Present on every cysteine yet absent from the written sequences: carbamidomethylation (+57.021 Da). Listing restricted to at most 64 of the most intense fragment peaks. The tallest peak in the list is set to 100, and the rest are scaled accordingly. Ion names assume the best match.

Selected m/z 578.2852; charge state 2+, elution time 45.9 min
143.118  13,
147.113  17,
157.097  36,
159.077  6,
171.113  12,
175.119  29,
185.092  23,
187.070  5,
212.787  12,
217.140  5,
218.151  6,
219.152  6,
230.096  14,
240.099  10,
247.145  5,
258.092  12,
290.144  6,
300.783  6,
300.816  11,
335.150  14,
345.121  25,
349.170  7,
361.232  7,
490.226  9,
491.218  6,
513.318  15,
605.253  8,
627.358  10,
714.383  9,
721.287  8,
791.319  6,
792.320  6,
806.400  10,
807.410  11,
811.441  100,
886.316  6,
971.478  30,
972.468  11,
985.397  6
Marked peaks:
- 175.119: y1 +R
- 513.318: y4 +PIQ
- 627.358: y5 +N
- 714.383: y6 +S
- 811.441: y7 +P
- 971.478: y8 +C
- 185.092: b2 +SP
- 345.121: b3 +C
- 157.097: a2
- 230.096: int PC-28
- 258.092: int PC
Top hit: SPCPSNPIQR (prob. 99%)
Modifications: only the fixed ones; Elemental formula: C47H78N16O16S; Calculated monoisotopic mass: 1154.5502 Da; Error: +4.8 ppm; Share of listed intensity explained: 56%; Bonds covered: 6 of 9

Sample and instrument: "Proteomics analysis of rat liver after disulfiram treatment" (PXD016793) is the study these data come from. The sample is from Rattus norvegicus. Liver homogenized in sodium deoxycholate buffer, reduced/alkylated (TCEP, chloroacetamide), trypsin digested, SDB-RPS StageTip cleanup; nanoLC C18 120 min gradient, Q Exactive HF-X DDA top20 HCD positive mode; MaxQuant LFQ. Conditions of this sample: strain: Sprague-Dawley; material: liver; treatment: disulfiram; dose: 100 mg/kg body weight; medium: standard diet; time: 12 weeks. Digestion of the proteins employed trypsin. Fragmentation technique: HCD.